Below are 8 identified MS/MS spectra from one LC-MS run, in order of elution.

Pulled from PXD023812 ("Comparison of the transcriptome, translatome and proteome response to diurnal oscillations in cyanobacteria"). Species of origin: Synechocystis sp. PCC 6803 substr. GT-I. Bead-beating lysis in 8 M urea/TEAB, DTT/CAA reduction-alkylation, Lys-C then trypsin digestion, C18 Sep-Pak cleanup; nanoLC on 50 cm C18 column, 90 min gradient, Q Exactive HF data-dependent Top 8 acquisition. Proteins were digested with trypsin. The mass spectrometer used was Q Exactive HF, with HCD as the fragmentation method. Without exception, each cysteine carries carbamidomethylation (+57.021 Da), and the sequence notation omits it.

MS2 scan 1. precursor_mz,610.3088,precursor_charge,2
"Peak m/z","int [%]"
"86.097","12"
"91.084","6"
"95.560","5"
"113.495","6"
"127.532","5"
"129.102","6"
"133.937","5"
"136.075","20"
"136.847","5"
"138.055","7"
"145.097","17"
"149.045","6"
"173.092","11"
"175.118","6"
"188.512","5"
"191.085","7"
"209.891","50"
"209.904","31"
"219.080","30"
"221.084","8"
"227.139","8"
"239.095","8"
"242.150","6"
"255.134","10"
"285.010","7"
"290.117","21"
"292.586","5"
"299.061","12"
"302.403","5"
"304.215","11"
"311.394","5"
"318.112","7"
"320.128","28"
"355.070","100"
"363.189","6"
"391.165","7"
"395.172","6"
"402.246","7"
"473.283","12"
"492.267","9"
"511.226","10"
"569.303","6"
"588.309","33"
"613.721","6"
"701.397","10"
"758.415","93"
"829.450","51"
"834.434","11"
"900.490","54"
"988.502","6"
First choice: TAM[Oxidation]AAGIDAINR - 0.99
Bonds covered: 9 of 11
Observed mass: 1218.603 Da
Order not shown by the fragments: T1-A2, I10-N11
Marked peaks: 86.10 -> immonium L/I | 145.10 -> a2 | 173.09 -> b2 | 175.12 -> y1 | 191.09 -> internal-AM[Oxidation]-CO | 219.08 -> internal-AM[Oxidation] | 242.15 -> internal-AGI | 290.12 -> internal-AM[Oxidation]A | 320.13 -> b3 | 391.17 -> b4 | 402.25 -> y3 | 473.28 -> y4 | 588.31 -> y5 | 701.40 -> y6 | 758.42 -> y7 | 829.45 -> y8 | 900.49 -> y9

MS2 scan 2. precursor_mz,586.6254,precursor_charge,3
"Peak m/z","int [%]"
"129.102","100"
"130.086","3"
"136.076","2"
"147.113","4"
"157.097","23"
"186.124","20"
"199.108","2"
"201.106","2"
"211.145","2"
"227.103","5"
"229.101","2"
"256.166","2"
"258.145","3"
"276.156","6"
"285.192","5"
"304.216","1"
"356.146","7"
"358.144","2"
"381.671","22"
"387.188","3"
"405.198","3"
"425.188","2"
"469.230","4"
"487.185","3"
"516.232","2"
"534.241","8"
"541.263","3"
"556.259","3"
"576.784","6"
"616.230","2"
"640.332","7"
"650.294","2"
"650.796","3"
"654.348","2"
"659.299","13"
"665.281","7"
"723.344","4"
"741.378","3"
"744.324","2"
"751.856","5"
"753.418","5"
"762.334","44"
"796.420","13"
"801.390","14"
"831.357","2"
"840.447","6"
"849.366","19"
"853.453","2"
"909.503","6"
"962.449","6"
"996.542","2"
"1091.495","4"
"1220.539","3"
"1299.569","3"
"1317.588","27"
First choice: GVVGKPEELSPMEEEK - 0.99
Bonds covered: 14 of 15
Observed mass: 1756.854 Da
Order not shown by the fragments: G1-V2
Marked peaks: 129.10 -> a2 | 130.09 -> y1-NH3 | 147.11 -> y1 | 157.10 -> b2 | 186.12 -> internal-GK | 199.11 -> internal-PE-CO | 201.11 -> internal-PM-CO | 227.10 -> internal-PE | 229.10 -> internal-PM | 256.17 -> b3 | 258.15 -> y2-H2O | 276.16 -> y2 | 285.19 -> internal-VGK | 356.15 -> internal-PEE | 358.14 -> internal-PME | 381.67 -> y6²⁺ | 387.19 -> y3-H2O | 405.20 -> y3 | 425.19 -> y7²⁺ | 469.23 -> internal-PEEL | 487.19 -> internal-PMEE | 516.23 -> y4-H2O | 534.24 -> y4 | 556.26 -> internal-PEELS | 616.23 -> internal-PMEEE | 650.29 -> y11-H2O²⁺ | 650.80 -> y11-H2O²⁺ 13C | 659.30 -> y11²⁺ | 665.28 -> y5 | 723.34 -> y12²⁺ | 744.32 -> y6-H2O | 751.86 -> y13²⁺ | 762.33 -> y6 | 796.42 -> b8 | 801.39 -> y14²⁺ | 831.36 -> y7-H2O | 849.37 -> y7 | 909.50 -> b9 | 962.45 -> y8 | 996.54 -> b10 | 1091.50 -> y9 | 1220.54 -> y10 | 1299.57 -> y11-H2O | 1317.59 -> y11

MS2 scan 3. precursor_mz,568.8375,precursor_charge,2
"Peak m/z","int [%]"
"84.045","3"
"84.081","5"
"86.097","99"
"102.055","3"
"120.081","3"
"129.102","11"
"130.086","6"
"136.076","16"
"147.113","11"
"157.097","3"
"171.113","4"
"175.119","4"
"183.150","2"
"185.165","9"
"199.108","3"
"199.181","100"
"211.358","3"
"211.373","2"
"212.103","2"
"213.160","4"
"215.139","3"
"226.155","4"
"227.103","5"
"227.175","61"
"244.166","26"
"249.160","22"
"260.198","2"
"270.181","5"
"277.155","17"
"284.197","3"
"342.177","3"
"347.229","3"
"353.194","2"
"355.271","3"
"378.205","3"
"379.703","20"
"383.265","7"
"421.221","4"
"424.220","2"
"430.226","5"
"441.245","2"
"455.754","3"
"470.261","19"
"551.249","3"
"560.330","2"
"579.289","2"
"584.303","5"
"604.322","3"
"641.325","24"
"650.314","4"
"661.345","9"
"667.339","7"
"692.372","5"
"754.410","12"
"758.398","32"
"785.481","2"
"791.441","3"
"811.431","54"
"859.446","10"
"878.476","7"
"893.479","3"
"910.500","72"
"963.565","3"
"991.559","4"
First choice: LIVGLGNPEPK - 0.99
Bonds covered: 8 of 10
Observed mass: 1135.660 Da
Order not shown by the fragments: P8-E9
Marked peaks: 84.05 -> immonium E-H2O | 84.08 -> immonium K-NH3 | 86.10 -> immonium L/I | 102.06 -> immonium E | 129.10 -> y1-H2O | 130.09 -> y1-NH3 | 147.11 -> y1 | 157.10 -> internal-VG | 171.11 -> internal-GL | 185.17 -> internal-IV-CO | 199.11 -> internal-PE-CO | 199.18 -> a2 | 212.10 -> internal-NP | 213.16 -> internal-IV | 226.16 -> y2-H2O | 227.10 -> internal-PE | 227.18 -> b2 | 244.17 -> y2 | 270.18 -> internal-IVG | 342.18 -> internal-GLGN | 355.27 -> a4 | 383.27 -> b4 | 455.75 -> y9²⁺ | 470.26 -> y4 | 584.30 -> y5 | 641.33 -> y6 | 754.41 -> y7 | 811.43 -> y8 | 893.48 -> y9-NH3 | 910.50 -> y9

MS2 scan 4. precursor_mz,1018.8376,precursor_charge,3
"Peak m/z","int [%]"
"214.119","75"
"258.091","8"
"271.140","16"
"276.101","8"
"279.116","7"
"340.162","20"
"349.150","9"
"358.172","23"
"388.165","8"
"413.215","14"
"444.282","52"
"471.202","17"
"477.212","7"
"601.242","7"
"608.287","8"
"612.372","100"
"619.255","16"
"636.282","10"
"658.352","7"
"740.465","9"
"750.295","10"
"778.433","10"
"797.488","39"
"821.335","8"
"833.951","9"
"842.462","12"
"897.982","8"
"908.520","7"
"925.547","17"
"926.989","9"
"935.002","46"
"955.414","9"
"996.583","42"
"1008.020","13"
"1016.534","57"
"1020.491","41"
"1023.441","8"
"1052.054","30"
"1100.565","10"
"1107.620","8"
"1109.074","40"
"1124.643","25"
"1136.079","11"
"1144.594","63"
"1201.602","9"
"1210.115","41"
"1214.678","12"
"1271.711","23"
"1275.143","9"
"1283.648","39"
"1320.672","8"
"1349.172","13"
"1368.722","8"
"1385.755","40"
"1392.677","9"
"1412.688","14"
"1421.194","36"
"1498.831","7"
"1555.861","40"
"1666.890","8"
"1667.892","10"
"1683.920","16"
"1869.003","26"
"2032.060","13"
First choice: NVGSMFMANAYGQQGLNFQAQGKPAPTVK - 0.99
Bonds covered: 22 of 28
Observed mass: 3053.491 Da
Order not shown by the fragments: N1-V2, G12-Q13, P24-A25, P26-K29
Marked peaks: 214.12 -> b2 | 258.09 -> internal-GSM-H2O | 271.14 -> b3 | 276.10 -> internal-GSM | 279.12 -> internal-MF | 340.16 -> b4-H2O | 349.15 -> internal-NAY | 358.17 -> b4 | 388.17 -> internal-MANA | 413.22 -> internal-QGLN | 444.28 -> y4 | 471.20 -> b5-H2O | 477.21 -> internal-YGQQ | 608.29 -> a6 | 612.37 -> y6 | 619.26 -> b6-NH3 | 636.28 -> b6 | 740.47 -> y7 | 750.30 -> b7-NH3 | 778.43 -> y15²⁺ | 797.49 -> y8 | 821.34 -> b8-NH3 | 833.95 -> y16-NH3²⁺ | 842.46 -> y16²⁺ | 897.98 -> y17-NH3²⁺ | 908.52 -> y9-NH3 | 925.55 -> y9 | 935.00 -> y18²⁺ | 996.58 -> y10 | 1008.02 -> y19-NH3²⁺ | 1016.53 -> y19²⁺ | 1023.44 -> b10 | 1052.05 -> y20²⁺ | 1100.57 -> y21-NH3²⁺ | 1107.62 -> y11-NH3 | 1109.07 -> y21²⁺ | 1124.64 -> y11 | 1136.08 -> y22-NH3²⁺ | 1144.59 -> y22²⁺ | 1201.60 -> y23-NH3²⁺ | 1210.12 -> y23²⁺ | 1271.71 -> y12 | 1275.14 -> y24-NH3²⁺ | 1283.65 -> y24²⁺ | 1349.17 -> y25²⁺ | 1368.72 -> y13-NH3 | 1385.76 -> y13 | 1392.68 -> y26²⁺ | 1412.69 -> y27-NH3²⁺ | 1421.19 -> y27²⁺ | 1498.83 -> y14 | 1555.86 -> y15 | 1666.89 -> y16-NH3 | 1667.89 -> y16-NH3 13C | 1683.92 -> y16 | 1869.00 -> y18 | 2032.06 -> y19

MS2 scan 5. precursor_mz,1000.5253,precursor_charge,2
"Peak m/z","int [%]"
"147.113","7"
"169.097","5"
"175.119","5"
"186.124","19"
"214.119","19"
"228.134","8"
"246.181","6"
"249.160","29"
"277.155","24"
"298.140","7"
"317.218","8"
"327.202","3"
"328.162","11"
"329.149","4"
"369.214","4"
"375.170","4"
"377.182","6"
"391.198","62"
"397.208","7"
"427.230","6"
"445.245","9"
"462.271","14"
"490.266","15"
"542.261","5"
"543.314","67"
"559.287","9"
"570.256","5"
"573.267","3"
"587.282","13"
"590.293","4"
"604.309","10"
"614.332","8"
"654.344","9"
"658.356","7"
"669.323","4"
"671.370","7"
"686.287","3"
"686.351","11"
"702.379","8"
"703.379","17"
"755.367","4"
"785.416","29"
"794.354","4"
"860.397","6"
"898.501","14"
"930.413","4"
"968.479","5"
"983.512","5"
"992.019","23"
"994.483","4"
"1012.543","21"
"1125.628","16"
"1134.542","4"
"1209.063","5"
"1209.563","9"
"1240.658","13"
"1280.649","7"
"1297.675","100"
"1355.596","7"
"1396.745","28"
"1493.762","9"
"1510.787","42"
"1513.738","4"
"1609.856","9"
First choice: YLNVNVGDLNINQPEAVK - 0.99
Bonds covered: 15 of 17
Observed mass: 1999.036 Da
Order not shown by the fragments: Y1-L2, P14-E15
Marked peaks: 147.11 -> y1 | 186.12 -> internal-NV-CO | 214.12 -> internal-NV | 228.13 -> internal-LN | 246.18 -> y2 | 249.16 -> a2 | 277.16 -> b2 | 298.14 -> internal-PEA | 317.22 -> y3 | 327.20 -> internal-LNV | 328.16 -> internal-NVN | 391.20 -> b3 | 397.21 -> internal-PEAV | 427.23 -> internal-NVNV | 462.27 -> a4 | 490.27 -> b4 | 543.31 -> y5 | 587.28 -> b5-NH3 | 604.31 -> b5 | 654.34 -> y6-NH3 | 671.37 -> y6 | 686.35 -> b6-NH3 | 703.38 -> b6 | 785.42 -> y7 | 898.50 -> y8 | 992.02 -> precursor-NH3²⁺ | 1012.54 -> y9 | 1125.63 -> y10 | 1240.66 -> y11 | 1280.65 -> y12-NH3 | 1297.68 -> y12 | 1396.75 -> y13 | 1493.76 -> y14-NH3 | 1510.79 -> y14 | 1609.86 -> y15

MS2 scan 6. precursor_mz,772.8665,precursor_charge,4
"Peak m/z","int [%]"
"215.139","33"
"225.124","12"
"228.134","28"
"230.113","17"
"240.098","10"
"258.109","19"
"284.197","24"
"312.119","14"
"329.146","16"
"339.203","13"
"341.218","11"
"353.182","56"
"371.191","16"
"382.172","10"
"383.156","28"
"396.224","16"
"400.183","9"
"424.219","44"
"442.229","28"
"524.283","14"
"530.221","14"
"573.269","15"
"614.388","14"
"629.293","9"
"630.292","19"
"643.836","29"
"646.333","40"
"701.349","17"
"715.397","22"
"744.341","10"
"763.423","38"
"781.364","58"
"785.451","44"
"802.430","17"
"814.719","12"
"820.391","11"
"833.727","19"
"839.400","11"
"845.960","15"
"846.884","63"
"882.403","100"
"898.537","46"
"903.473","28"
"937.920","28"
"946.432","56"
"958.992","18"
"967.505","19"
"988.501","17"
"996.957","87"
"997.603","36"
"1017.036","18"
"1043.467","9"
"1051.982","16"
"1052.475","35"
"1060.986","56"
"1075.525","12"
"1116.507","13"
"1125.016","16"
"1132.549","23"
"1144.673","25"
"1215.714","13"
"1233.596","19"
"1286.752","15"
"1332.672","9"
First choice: EIQAMGPLQQTQAMCDLANRADTPLCR - 0.99
Bonds covered: 15 of 26
Observed mass: 3087.437 Da
Order not shown by the fragments: E1-Q3, P7-L8, L17-N19, R20-D22, T23-R27
Marked peaks: 215.14 -> a2 | 225.12 -> b2-H2O | 230.11 -> internal-QT | 339.20 -> internal-PLQ | 353.18 -> b3-H2O | 371.19 -> b3 | 396.22 -> internal-GPLQ | 424.22 -> b4-H2O | 442.23 -> b4 | 573.27 -> b5 | 630.29 -> b6 | 643.84 -> y11²⁺ | 646.33 -> y5 | 701.35 -> y12²⁺ | 744.34 -> y6-NH3 | 781.36 -> y13²⁺ | 820.39 -> y21³⁺ | 839.40 -> y22³⁺ | 846.88 -> y14²⁺ | 882.40 -> y15²⁺ | 937.92 -> y16-NH3²⁺ | 946.43 -> y16²⁺ | 988.50 -> y8 | 996.96 -> y17²⁺ | 1051.98 -> y18-H2O²⁺ | 1052.48 -> y18-NH3²⁺ | 1060.99 -> y18²⁺ | 1116.51 -> y19-NH3²⁺ | 1125.02 -> y19²⁺
Another precursor seems to contribute: NILSLSQGGIVTGSGESPSAELAK, 3+, precursor 772.41. Ions: 228.13 -> b2 | 341.22 -> b3 | 715.40 -> y7 | 802.43 -> y8 | 1075.53 -> y11 | 1132.55 -> y12 | 1233.60 -> y13 | 1332.67 -> y14

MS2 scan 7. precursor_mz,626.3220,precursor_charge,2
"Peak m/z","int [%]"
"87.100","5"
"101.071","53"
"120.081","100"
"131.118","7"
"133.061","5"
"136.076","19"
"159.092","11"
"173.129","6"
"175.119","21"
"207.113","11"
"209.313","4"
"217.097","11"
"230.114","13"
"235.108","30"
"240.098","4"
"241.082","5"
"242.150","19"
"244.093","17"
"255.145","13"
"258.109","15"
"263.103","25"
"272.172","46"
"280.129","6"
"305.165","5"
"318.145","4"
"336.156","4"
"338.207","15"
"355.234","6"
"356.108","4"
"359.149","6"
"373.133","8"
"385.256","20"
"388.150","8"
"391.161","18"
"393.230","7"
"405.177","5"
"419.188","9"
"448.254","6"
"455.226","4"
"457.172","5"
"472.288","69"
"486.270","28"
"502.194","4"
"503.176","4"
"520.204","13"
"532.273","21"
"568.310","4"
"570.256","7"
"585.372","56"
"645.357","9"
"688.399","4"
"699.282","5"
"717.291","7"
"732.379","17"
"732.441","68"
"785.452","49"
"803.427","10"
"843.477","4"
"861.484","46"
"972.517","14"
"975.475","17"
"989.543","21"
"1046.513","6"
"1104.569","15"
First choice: FDQEFLSLPR - 0.99
Bonds covered: 9 of 9
Observed mass: 1250.629 Da
Order not shown by the fragments: none
Marked peaks: 101.07 -> immonium Q | 120.08 -> immonium F | 175.12 -> y1 | 230.11 -> internal-QE-CO | 235.11 -> a2 | 240.10 -> internal-QE-H2O | 244.09 -> internal-DQ | 255.15 -> y2-NH3 | 258.11 -> internal-QE | 263.10 -> b2 | 272.17 -> y2 | 373.13 -> internal-DQE | 385.26 -> y3 | 391.16 -> b3 | 405.18 -> internal-QEF | 472.29 -> y4 | 486.27 -> y8-H2O²⁺ | 502.19 -> b4-H2O | 503.18 -> b4-NH3 | 520.20 -> b4 | 585.37 -> y5 | 732.44 -> y6 | 843.48 -> y7-H2O | 861.48 -> y7 | 972.52 -> y8-NH3 | 989.54 -> y8 | 1104.57 -> y9
Another precursor seems to contribute: YATYAM[Oxidation]LAGDASILDER, 3+, precursor 625.96. Ions: 336.16 -> b3 | 419.19 -> y3 | 532.27 -> y4 | 570.26 -> b5 | 645.36 -> y5 | 717.29 -> b6 | 803.43 -> y7 | 975.48 -> y9 | 1046.51 -> y10

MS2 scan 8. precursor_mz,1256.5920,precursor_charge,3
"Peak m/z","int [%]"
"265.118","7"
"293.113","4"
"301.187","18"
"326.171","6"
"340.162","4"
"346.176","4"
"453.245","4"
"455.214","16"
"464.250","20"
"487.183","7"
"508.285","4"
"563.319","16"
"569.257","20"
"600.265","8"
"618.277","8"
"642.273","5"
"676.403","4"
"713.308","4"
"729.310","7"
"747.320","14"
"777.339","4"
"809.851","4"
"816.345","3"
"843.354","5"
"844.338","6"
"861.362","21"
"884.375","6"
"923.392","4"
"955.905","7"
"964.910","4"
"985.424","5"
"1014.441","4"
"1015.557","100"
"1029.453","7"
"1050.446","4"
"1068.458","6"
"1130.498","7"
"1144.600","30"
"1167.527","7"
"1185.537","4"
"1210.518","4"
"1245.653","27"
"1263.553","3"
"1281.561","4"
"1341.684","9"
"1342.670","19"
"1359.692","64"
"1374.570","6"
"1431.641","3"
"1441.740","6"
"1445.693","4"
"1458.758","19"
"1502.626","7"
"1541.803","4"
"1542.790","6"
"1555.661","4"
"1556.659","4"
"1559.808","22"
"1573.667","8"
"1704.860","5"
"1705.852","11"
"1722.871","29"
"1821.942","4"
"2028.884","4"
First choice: EYPDLENPATDEQAGNTTVYTVNTEPNQIVYGPK - 0.99
Bonds covered: 21 of 33
Observed mass: 3766.754 Da
Order not shown by the fragments: E1-Y2, P3-L5, P8-A9, D11-E12, G15-T18, P26-Q28, G32-K34
Marked peaks: 265.12 -> a2 | 293.11 -> b2 | 301.19 -> y3 | 326.17 -> internal-PDL | 340.16 -> internal-PNQ | 453.25 -> internal-PNQI | 455.21 -> internal-PDLE | 464.25 -> y4 | 487.18 -> b4-H2O | 508.29 -> y9²⁺ | 563.32 -> y5 | 569.26 -> internal-PDLEN | 600.27 -> b5-H2O | 618.28 -> b5 | 642.27 -> internal-PATDEQ | 676.40 -> y6 | 729.31 -> b6-H2O | 747.32 -> b6 | 843.35 -> b7-H2O | 844.34 -> b7-NH3 | 861.36 -> b7 | 1015.56 -> y9 | 1029.45 -> b9 | 1130.50 -> b10 | 1144.60 -> y10 | 1245.65 -> y11 | 1341.68 -> y12-H2O | 1342.67 -> y12-NH3 | 1359.69 -> y12 | 1374.57 -> b12 | 1441.74 -> y13-NH3 | 1445.69 -> y27-NH3²⁺ | 1458.76 -> y13 | 1502.63 -> b13 | 1541.80 -> y14-H2O | 1542.79 -> y14-NH3 | 1555.66 -> b14-H2O | 1556.66 -> b14-H2O 13C | 1559.81 -> y14 | 1573.67 -> b14 | 1704.86 -> y15-H2O | 1705.85 -> y15-NH3 | 1722.87 -> y15 | 1821.94 -> y16 | 2028.88 -> b19-NH3